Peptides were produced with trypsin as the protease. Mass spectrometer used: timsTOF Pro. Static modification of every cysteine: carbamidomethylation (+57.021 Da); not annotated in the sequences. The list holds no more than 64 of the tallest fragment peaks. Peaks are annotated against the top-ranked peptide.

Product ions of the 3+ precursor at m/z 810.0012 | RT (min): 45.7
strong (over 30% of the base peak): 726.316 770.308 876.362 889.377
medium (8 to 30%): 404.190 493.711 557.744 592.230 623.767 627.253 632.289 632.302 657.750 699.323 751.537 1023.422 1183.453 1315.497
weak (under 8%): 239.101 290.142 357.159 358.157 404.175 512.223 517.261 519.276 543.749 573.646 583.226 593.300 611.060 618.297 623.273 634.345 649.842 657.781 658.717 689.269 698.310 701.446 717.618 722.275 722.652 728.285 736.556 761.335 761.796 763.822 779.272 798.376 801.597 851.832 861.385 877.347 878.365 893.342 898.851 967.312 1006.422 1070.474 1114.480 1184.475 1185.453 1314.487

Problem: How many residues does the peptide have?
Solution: The peptide has 19 residues.

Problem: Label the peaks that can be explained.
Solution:
290.142: y2
404.190: y3
517.261: y4
632.302: y5
761.335: y6
876.362: y7
1023.422: y8
1183.453: y9
592.230: y9²⁺
1314.487: y10
657.750: y10²⁺
770.308: y12²⁺
851.832: y13²⁺
512.223: b4
627.253: b5
726.316: b6
889.377: b7
493.711: b8²⁺
1114.480: b9
557.744: b9²⁺
623.273: b10²⁺
898.851: b14²⁺
1006.422: y8-NH3
583.226: y9-H2O²⁺
761.796: y12-NH3²⁺
861.385: a7
358.157: int. EDI
779.272: int. PQMCFD
1315.497: y10+i

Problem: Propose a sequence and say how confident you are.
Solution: THCIDVYPQMCFDEDINDR, confident

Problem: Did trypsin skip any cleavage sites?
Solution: Zero.